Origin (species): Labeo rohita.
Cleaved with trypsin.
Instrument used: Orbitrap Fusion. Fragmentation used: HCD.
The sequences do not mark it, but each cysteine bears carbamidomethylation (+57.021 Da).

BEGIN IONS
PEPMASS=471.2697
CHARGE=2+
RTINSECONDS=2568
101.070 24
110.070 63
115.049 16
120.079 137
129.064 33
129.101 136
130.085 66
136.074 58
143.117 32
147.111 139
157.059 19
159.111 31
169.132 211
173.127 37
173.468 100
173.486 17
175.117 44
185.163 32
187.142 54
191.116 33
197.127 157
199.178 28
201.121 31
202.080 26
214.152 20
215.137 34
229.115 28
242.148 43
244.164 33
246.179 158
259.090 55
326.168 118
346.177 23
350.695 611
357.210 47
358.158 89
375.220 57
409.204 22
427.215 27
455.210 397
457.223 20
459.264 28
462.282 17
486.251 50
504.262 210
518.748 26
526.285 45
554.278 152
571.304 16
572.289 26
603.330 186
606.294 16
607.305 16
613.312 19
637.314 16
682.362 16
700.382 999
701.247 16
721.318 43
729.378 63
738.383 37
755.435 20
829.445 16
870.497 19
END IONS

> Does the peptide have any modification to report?
No modifications to list.

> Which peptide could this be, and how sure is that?
1. AGIPVEEVK [99%]

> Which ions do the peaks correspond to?
y6 at 700.382 | y6(2+) at 350.695 | internal PVEE at 455.210 | internal PV-CO at 169.132 | y4 at 504.262 | y5 at 603.330 | y2 at 246.179 | internal PV at 197.127 | internal PVEEV at 554.278 | y1 at 147.111 | y1-H2O at 129.101 | internal PVE at 326.168 | internal VEE at 358.158 | y1-NH3 at 130.085 | y3 at 375.220 | internal EE at 259.090 | y4-H2O at 486.251 | y3-H2O at 357.210 | b3 at 242.148 | b2 at 129.064 | internal VE-CO at 201.121 | internal VE at 229.115 | a2 at 101.070 | a3 at 214.152 | internal VEEV at 457.223

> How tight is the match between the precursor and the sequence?
We calculate m/z 471.2687, so the error is +2.0 ppm.

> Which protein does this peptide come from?
Acetyl-mitochondrial (ROHU_004599, A0A498NL67), residues 79 to 87 (not unique: other genes encoding it, 2).

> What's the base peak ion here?
The ion y6 accounts for m/z 700.382: the last 6 residues (PVEEVK), charge 1+.

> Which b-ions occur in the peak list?
b2 and b3.